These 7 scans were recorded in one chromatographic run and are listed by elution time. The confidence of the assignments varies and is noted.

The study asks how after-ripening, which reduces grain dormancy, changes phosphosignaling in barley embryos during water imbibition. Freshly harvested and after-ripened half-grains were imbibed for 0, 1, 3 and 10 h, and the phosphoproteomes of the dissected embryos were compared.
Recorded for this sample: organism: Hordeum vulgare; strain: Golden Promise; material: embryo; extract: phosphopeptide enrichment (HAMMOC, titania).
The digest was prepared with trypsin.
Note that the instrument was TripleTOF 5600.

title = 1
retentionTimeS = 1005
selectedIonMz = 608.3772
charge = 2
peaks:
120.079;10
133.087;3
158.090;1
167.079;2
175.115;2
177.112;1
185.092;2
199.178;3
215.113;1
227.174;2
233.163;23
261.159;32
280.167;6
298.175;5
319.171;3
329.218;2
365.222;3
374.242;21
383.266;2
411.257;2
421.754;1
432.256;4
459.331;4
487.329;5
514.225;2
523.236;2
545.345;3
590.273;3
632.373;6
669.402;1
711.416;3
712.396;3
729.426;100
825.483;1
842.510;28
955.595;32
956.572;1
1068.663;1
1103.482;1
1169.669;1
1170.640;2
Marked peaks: 120.08 [Imm-F], 158.09 [y1-NH3], 185.09 [int(PS)], 215.11 [y2-NH3], 227.17 [int(LI)], 233.16 [a2], 261.16 [b2], 280.17 [int(LPS-H2O)], 298.18 [int(LPS)], 319.17 [y3], 365.22 [y7++], 374.24 [b3], 411.26 [int(ILPS)], 421.75 [y8++], 432.26 [y4], 459.33 [a4], 487.33 [b4], 545.35 [y5], 632.37 [y6], 711.42 [y7-H2O], 712.40 [y7-NH3], 729.43 [y7], 825.48 [y8-NH3], 842.51 [y8], 955.60 [y9], 1068.66 [y10]
Hits: {"FLILPSLLSGR": "99%"}
Intensity explained: 92% | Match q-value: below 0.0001 | Observed mass: 1214.740 Da | Order not fixed by the main ion series: S9-R11

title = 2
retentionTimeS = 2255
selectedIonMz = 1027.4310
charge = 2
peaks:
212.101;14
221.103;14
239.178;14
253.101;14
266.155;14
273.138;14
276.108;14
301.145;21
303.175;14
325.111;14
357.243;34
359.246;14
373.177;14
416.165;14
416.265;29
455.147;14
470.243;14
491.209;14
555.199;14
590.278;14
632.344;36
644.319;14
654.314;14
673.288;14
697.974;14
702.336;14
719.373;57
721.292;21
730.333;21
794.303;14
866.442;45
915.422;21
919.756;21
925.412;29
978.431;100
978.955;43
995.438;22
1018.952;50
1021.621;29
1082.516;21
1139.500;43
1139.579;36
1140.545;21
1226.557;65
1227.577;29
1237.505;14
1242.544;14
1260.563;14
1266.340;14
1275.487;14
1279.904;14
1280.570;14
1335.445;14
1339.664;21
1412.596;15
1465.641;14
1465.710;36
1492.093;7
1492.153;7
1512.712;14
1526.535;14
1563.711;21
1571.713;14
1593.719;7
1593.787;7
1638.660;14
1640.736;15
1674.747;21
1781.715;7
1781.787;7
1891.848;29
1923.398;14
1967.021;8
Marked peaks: 276.11 [b2], 303.18 [y2], 416.27 [y3], 632.34 [y5], 702.34 [y6-NH3], 719.37 [y6], 730.33 [b7-H3PO4], 866.44 [y7], 978.43 [parent-H3PO4++], 995.44 [parent-CH4SO++], 1082.52 [y9], 1226.56 [y11], 1237.51 [b12-H3PO4], 1339.66 [y12], 1465.71 [y14-H3PO4], 1593.79 [y15-H3PO4], 1781.79 [b17-H3PO4]
Hits: {"M[+15.9949]QSQGS[+79.9663]LSGSEFSSELQR": "85%", "M[+15.9949]QS[+79.9663]QGSLSGSEFSSELQR": "15%"}
Too few site-determining ions to place the modification firmly.
Intensity explained: 34% | Observed mass: 2052.847 Da | Order not fixed by the main ion series: M1-Q2, S3-S6, S8-G9, S10-E11, S14-E15, Q17-R18

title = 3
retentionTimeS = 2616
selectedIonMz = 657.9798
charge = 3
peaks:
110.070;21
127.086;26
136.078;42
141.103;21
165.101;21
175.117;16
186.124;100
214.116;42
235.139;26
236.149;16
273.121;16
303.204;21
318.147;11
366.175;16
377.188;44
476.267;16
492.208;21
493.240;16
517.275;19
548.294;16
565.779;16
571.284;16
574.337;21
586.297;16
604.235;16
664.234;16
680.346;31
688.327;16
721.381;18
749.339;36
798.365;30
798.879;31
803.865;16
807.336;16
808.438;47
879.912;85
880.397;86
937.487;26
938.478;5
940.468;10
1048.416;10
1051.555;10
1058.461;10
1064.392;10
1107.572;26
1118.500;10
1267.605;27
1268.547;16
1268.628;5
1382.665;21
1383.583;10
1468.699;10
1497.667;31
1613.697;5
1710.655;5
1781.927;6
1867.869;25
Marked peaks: 136.08 [Imm-Y], 186.12 [a2], 214.12 [b2], 377.19 [b3], 492.21 [int(YVND)], 517.28 [y9-NH3++], 574.34 [y5], 798.37 [y14++], 808.44 [y7], 879.91 [y15++], 937.49 [y8], 1107.57 [y10], 1267.61 [y11]
Hits: {"NVYVNDC[+57.0215]GLESFGVDRK": "90%"}
Intensity explained: 40% | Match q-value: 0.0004 | Observed mass: 1970.918 Da | Order not fixed by the main ion series: N1-V2, V4-D6, G8-L9, S11-F12, G13-K17

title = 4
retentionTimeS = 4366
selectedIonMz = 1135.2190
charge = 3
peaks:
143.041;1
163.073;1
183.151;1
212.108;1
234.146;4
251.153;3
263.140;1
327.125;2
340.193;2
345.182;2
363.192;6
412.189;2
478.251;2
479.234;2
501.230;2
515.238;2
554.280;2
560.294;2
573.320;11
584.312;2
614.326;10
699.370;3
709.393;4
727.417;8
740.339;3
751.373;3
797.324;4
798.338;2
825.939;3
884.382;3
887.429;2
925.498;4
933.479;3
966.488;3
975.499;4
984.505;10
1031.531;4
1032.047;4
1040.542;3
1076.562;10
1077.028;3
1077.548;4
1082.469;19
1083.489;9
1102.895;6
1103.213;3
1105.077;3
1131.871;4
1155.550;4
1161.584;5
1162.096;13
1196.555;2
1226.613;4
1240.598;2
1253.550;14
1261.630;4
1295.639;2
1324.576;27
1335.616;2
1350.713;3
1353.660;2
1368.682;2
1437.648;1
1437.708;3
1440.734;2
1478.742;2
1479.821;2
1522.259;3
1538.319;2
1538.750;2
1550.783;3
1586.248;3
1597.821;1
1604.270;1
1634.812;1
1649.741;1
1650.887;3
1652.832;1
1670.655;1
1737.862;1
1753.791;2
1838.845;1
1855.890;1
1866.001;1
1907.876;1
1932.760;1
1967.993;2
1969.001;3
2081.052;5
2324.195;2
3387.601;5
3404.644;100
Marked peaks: 234.15 [y2], 251.15 [b2], 263.14 [int(YV)], 345.18 [y3-H2O], 363.19 [y3], 560.29 [b10-NH3++], 573.32 [y5], 614.33 [b5], 699.37 [y7-H3PO4], 709.39 [b6-H2O], 727.42 [b6], 825.94 [b15++], 884.38 [y8], 887.43 [y9-H3PO4], 925.50 [b8], 933.48 [b17++], 975.50 [b18-NH3++], 984.51 [y10-H3PO4], 1031.53 [b19-H2O++], 1040.54 [b19++], 1077.03 [y21++], 1082.47 [y10], 1155.55 [y12-H3PO4], 1161.58 [b22++], 1226.61 [y13-H3PO4], 1253.55 [y12], 1295.64 [b25-NH3++], 1324.58 [y13], 1350.71 [b12], 1437.65 [y14], 1440.73 [y15-H3PO4], 1478.74 [b13], 1649.74 [y16-NH3], 1737.86 [b16], 1753.79 [y17], 1907.88 [y19-H2O]
Hits: {"LHTYVLPTPNDVQATSQTIAGNPTSGS[+79.9663]PIESK": "90%", "LHTYVLPTPNDVQATSQTIAGNPTS[+79.9663]GSPIESK": "5%"}
Too few site-determining ions to place the modification firmly.
Intensity explained: 42% | Observed mass: 3402.635 Da | Order not fixed by the main ion series: L1-H2, T3-V5, P7-T8, P9-D11, A14-T15, G21-N22, P23-T24, S25-S27, P28-I29, S31-K32

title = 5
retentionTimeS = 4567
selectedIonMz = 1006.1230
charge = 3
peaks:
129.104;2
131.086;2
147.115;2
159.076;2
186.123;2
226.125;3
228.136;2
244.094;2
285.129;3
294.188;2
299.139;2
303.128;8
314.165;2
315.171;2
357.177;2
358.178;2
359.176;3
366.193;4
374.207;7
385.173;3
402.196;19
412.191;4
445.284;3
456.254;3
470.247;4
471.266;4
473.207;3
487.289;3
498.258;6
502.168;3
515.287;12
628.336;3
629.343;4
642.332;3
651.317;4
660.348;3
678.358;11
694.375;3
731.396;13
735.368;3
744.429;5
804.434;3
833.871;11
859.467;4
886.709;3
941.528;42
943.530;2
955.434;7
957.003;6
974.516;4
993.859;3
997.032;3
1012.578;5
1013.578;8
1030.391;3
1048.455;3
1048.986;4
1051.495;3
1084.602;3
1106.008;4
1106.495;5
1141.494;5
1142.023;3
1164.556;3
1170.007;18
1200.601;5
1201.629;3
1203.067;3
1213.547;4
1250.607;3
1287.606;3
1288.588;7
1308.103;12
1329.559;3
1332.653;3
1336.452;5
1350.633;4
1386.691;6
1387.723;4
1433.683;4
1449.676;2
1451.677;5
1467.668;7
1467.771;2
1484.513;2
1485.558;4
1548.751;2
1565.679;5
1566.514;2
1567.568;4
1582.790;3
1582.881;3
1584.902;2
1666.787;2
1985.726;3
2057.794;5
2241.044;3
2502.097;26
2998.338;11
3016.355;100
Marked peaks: 129.10 [y1-H2O], 147.12 [y1], 244.09 [int(GAD)], 303.13 [b3], 385.17 [b4-NH3], 402.20 [b4], 445.28 [y4], 487.29 [a5], 498.26 [b5-NH3], 515.29 [b5], 660.35 [b6-H2O], 678.36 [b6], 735.37 [b7], 744.43 [y7], 833.87 [y15++], 859.47 [y8], 955.43 [y18++], 1048.46 [y19++], 1141.49 [y21++], 1170.01 [y22++], 1200.60 [y11], 1308.10 [y24++], 1350.63 [b13], 1433.68 [b14-H2O], 1451.68 [b14], 1548.75 [b15], 1565.68 [y14], 2241.04 [y22-H3PO4], 2502.10 [y23], 3016.36 [parent]
Hits: {"STNVLYGADWGSVTPTS[+79.9663]PEDDAEVAARK": "55%", "STNVLYGADWGSVTPT[+79.9663]SPEDDAEVAARK": "40%"}
Too few site-determining ions to place the modification firmly.
Observed mass: 3015.347 Da

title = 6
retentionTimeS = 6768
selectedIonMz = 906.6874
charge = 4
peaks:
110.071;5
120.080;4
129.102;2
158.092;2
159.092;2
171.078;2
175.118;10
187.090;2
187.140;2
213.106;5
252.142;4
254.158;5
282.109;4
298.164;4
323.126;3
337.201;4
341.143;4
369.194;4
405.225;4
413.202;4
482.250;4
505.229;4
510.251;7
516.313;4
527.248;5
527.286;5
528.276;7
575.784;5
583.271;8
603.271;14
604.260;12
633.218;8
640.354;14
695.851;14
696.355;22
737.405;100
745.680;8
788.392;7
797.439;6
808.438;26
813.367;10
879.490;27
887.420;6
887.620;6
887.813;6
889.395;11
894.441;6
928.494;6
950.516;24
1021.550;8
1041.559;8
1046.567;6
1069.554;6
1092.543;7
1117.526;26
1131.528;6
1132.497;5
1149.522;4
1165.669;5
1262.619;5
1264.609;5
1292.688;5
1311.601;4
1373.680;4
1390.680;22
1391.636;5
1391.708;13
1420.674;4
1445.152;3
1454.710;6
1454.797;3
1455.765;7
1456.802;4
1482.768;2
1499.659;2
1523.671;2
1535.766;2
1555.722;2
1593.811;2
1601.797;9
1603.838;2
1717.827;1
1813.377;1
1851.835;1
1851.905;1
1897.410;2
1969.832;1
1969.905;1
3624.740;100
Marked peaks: 110.07 [Imm-H], 120.08 [Imm-F], 158.09 [y1-NH3], 175.12 [y1], 341.14 [int(QPD)], 510.25 [y5-NH3], 603.27 [b5], 640.35 [y6], 695.85 [b13++], 696.36 [b13++ 13C], 737.41 [y7], 808.44 [y8], 879.49 [y9], 894.44 [b8], 950.52 [y10], 1021.55 [y11], 1117.53 [y22++], 1131.53 [b11-H2O], 1132.50 [b11-NH3], 1262.62 [b12], 1292.69 [b13-H3PO4], 1373.68 [b13-NH3], 1390.68 [b13], 1601.80 [y16]
Hits: {"APT[+79.9663]PRPPPPASLQPDS[+79.9663]PGVFFTNAAAAAPLGSAHR": "80%", "APT[+79.9663]PRPPPPASLQPDSPGVFFT[+79.9663]NAAAAAPLGSAHR": "5%", "APTPRPPPPAS[+79.9663]LQPDS[+79.9663]PGVFFTNAAAAAPLGSAHR": "5%"}
Too few site-determining ions to place the modification firmly.
Observed mass: 3622.720 Da

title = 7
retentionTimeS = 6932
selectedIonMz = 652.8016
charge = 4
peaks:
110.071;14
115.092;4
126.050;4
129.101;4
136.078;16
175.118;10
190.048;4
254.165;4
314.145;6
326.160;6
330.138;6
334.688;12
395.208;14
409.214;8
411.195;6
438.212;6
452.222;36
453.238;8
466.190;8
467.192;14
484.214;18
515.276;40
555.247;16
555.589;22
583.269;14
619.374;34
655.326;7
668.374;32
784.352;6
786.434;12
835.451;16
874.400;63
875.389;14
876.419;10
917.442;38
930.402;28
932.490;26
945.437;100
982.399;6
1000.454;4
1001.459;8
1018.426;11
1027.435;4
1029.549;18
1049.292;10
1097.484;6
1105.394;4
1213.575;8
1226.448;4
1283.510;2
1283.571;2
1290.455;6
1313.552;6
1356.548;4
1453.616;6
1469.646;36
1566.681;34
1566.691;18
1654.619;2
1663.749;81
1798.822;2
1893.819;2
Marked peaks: 136.08 [Imm-Y], 175.12 [y1], 254.17 [b2], 452.22 [y4], 467.19 [b4-NH3], 484.21 [b4], 555.25 [y16+++], 784.35 [b16-NH3++], 874.40 [b8], 917.44 [a9], 945.44 [b9], 1469.65 [y14], 1566.69 [y15], 1663.75 [y16]
Hits: {"RPDDVAYGAPPPAYGGGREDDYGGR": "90%"}
Intensity explained: 47% | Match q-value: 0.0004 | Observed mass: 2607.177 Da | Order not fixed by the main ion series: R1-P2, V5-G8, P12-D21, Y22-G24